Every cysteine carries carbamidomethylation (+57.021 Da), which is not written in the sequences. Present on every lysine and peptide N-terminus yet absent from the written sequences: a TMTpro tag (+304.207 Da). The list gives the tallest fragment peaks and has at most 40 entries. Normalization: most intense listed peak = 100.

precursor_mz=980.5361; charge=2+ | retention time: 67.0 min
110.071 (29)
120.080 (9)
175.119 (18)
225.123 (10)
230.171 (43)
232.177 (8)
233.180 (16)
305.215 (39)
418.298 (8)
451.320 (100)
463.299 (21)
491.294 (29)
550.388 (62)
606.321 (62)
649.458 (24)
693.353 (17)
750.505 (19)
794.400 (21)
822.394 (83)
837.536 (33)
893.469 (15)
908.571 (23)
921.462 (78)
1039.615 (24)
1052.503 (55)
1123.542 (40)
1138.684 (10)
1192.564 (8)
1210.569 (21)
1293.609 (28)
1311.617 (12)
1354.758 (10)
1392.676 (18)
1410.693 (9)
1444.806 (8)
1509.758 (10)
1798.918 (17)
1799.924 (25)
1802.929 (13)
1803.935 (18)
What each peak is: 305.215 (tag ion); 451.320 (y(1)+); 463.299 (a(1)+); 491.294 (b(1)+); 550.388 (y(2)+); 606.321 (b(2)+); 649.458 (y(3)+); 693.353 (b(3)+); 750.505 (y(4)+); 794.400 (a(4)+); 822.394 (b(4)+); 837.536 (y(5)+); 893.469 (a(5)+); 908.571 (y(6)+); 921.462 (b(5)+); 1039.615 (y(7)+); 1052.503 (b(6)+); 1123.542 (b(7)+); 1138.684 (y(8)+); 1192.564 (b(8)-H2O+); 1210.569 (b(8)+); 1293.609 (b(9)-H2O+); 1311.617 (b(9)+); 1354.758 (y(10)+); 1392.676 (b(10)-H2O+); 1410.693 (b(10)+); 1509.758 (b(11)+)
Ranked matches:
1) WDSEVMASTVVK | very strong
Elemental formula: C75[13C]14H144N16[15N]4O26S; Precursor mass error: -2.9 ppm; Matched intensity: 80%; Bonds covered: 11 of 11; Source protein: NAD(P)H-hydrate epimerase (NAXE, Q8NCW5); Protein's organism: Homo sapiens; Order taken from the database: none

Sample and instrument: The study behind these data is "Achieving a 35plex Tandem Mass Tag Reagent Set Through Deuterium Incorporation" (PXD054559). This one is from Homo sapiens. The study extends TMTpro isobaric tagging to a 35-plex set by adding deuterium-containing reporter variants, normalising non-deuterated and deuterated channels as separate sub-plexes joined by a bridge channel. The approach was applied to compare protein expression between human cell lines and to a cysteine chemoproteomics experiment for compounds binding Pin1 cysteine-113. The sample: material: cells. For digestion, trypsin was used. Fragmentation technique: HCD.